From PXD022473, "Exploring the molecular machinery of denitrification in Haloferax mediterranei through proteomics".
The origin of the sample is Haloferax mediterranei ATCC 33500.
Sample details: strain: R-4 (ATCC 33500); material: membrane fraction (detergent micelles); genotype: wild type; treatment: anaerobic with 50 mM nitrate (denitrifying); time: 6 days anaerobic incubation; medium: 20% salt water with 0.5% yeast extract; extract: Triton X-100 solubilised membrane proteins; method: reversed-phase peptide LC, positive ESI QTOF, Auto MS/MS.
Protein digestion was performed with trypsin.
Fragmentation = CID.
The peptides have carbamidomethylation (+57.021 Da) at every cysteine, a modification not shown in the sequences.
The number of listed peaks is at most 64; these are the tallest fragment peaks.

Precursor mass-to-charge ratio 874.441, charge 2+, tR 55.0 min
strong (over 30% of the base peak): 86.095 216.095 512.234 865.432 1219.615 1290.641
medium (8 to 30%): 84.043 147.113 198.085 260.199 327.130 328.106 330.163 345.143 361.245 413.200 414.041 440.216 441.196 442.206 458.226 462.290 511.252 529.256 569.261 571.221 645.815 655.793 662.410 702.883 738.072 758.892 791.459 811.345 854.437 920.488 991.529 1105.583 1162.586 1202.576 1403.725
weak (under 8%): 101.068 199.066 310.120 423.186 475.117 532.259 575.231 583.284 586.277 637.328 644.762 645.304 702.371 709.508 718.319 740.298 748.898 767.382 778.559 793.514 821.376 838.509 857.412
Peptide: QSELAGGNAEESLTTLK, 99%
Molecular formula: C72H122N20O30; Calculated mass: 1746.8636 Da; Explained intensity: 74%; Organism: Haloferax mediterranei; Measured neutral mass: 1746.867 Da; Residues whose order the peaks leave open: Q1-S2, S12-L13
Fragment annotation: y1 = 147.113 | y2 = 260.199 | y3 = 361.245 | y4 = 462.290 | y6 = 662.410 | y7 = 791.459 | y8 = 920.488 | y9 = 991.529 | y10 = 1105.583 | y11 = 1162.586 | y12 = 1219.615 | y13 = 1290.641 | y14 = 1403.725 | y14++ = 702.371 | b2 = 216.095 | b3 = 345.143 | b4 = 458.226 | b5 = 529.256 | b6 = 586.277 | y12-NH3 = 1202.576 | y13-NH3++ = 637.328 | b2-H2O = 198.085 | b3-H2O = 327.130 | b4-H2O = 440.216 | b4-NH3 = 441.196 | b5-H2O = 511.252 | b5-NH3 = 512.234 | b6-NH3 = 569.261 | b9-NH3 = 811.345 | p-H2O++ = 865.432 | internal SEL = 330.163 | imm. E-H2O = 84.043 | imm. L/I = 86.095